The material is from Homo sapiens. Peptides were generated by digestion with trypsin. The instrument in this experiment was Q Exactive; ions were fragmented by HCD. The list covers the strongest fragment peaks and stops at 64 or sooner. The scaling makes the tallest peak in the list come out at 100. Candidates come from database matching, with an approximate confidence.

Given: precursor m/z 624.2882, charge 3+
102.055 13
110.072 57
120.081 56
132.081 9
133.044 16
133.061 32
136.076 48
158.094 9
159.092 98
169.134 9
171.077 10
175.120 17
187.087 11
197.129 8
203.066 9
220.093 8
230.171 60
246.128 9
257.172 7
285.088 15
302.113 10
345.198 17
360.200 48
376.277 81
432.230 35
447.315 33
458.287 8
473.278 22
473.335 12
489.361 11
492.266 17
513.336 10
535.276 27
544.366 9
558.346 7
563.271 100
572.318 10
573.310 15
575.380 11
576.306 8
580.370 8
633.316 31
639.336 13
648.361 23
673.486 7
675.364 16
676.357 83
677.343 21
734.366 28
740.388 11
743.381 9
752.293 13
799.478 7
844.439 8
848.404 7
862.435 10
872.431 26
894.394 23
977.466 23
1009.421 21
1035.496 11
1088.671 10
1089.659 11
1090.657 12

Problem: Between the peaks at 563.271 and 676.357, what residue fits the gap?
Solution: The difference is 113.086, which corresponds to leucine or isoleucine (L/I), residue mass 113.084.

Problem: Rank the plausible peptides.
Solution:
1. [TMT6plex]-DSMIWDC[Carbamidomethyl]TC[Carbamidomethyl]IGAGR [0.99]

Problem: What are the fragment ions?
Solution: {"C(cam) immonium": 133.044, "y1-NH3": 158.094, "W immonium": 159.092, "y1": 175.120, "whole tag": 230.171, "int(WD)": 302.113, "b1": 345.198, "y4": 360.200, "b2": 432.230, "a3": 535.276, "b3": 563.271, "y6": 633.316, "a4": 648.361, "b4": 676.357, "y7": 734.366, "b5": 862.435, "y8": 894.394, "b6": 977.466, "y9": 1009.421}

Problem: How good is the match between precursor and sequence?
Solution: The error is +2.8 ppm, given a calculated m/z of 624.2864.

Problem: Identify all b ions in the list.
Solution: b1, b2, b3, b4, b5 and b6.

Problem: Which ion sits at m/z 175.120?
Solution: The ion y1 accounts for m/z 175.120: the last residue (R), charge 1+.

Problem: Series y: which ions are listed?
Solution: y1, y4, y6, y7, y8 and y9.